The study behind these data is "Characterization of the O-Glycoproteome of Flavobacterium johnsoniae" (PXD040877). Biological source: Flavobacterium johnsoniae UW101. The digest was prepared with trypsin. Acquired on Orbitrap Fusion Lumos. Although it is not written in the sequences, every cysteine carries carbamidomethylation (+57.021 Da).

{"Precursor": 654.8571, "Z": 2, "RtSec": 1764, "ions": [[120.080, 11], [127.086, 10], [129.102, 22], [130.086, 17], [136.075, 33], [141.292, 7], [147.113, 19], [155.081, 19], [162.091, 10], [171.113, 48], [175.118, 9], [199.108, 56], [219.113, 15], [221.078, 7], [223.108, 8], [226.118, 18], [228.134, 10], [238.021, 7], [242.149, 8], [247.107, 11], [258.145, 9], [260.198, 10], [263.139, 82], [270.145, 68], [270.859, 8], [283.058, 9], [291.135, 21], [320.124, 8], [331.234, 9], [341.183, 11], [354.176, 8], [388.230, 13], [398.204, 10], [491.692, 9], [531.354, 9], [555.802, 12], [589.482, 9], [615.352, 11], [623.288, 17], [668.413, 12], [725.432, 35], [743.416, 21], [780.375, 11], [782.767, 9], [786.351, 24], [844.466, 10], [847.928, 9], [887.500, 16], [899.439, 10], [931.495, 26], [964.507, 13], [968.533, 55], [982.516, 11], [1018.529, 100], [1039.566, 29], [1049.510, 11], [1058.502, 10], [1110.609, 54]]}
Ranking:
1) (+26)-TAAAGWGHTVALK - 75%
Observed mass: 1307.700 Da
What each peak is: 129.102 is y1-H2O | 130.086 is y1-NH3 | 147.113 is y1 | 171.113 is a2 | 199.108 is b2 | 242.149 is a3 | 260.198 is y2 | 270.145 is b3 | 331.234 is y3 | 341.183 is b4 | 398.204 is b5 | 531.354 is y5 | 555.802 is y11^2+ | 623.288 is b7-H2O | 668.413 is y6 | 725.432 is y7 | 968.533 is y9 | 1039.566 is y10 | 1049.510 is b11 | 1110.609 is y11